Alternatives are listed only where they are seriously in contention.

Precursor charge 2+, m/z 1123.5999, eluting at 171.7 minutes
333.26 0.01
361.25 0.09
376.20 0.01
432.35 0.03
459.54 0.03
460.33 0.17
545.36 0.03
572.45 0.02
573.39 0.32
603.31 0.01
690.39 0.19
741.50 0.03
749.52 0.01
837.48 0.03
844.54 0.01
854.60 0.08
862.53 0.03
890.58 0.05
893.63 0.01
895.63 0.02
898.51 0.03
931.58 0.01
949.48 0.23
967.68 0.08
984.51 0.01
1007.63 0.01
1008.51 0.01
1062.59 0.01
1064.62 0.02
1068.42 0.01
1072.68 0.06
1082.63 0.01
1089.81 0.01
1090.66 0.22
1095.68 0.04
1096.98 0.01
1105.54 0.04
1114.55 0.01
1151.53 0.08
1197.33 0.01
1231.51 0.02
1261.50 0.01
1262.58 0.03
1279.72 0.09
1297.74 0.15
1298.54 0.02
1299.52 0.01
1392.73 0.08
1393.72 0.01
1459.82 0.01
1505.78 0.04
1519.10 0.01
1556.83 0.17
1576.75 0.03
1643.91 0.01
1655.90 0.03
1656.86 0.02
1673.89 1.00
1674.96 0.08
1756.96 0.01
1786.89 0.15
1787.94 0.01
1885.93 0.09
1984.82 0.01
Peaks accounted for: y6 (690.39) | y8 +GD (862.53) | y9 +S (949.48) | y11 +SD (1151.53) | y13 +IQ (1392.73) | y14 +L (1505.78) | y15 +A (1576.75) | y16 +P (1673.89) | y17 +I (1786.89) | b2 +(tmt)-MV (460.33) | b3 +I (573.39) | b5 +PA (741.50) | b6 +L (854.60) | b7 +I (967.68) | b8 +Q (1095.68) | b10 +SD (1297.74) | b13 +SGD (1556.83) | b14 +S (1643.91) | b15 +I (1756.96) | y12-NH3 (1262.58) | y16-H2O (1655.90) | a1 (333.26) | a2 (432.35) | a3 (545.36) | y3 or b1 (361.25) | b10-H2O or y12 (1279.72) | y18 or b16 (1885.93) | b10 M+1 (1298.54) | y13 M+1 (1393.72) | y16 M+1 (1674.96) | y17 M+1 (1787.94)
Candidate: (tmt)-MVIPALIQSDSGDSIEVSR, 99%
Chemical formula: C93[13C]4H165N24[15N]O33S; Theoretical neutral mass: 2245.1827 Da; Precursor mass error: +1.1 ppm; Matched intensity: 81%; Bond coverage: 12 of 18; Source protein: HEAT repeat-containing protein 1 (HEATR1, Q9H583); Measured neutral mass: 2245.185 Da; Stretches of unproven order: M1-V2, S9-D10, G12-D13, E16-R19

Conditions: Material from Homo sapiens was analysed. Sample conditions: run type: fraction series; strain: Jurkat; material: cells; health: T-cell acute lymphoblastic leukemia cell line; time: 4 hours; tmt channels: vehicle (DMSO) x3, ALV1 1 µM, ALV2 1 µM; fraction: 9. The sample was digested using trypsin. Recorded with CID fragmentation (instrument: Orbitrap Fusion Lumos). Fragment masses are of low resolution, good to about 0.5 m/z.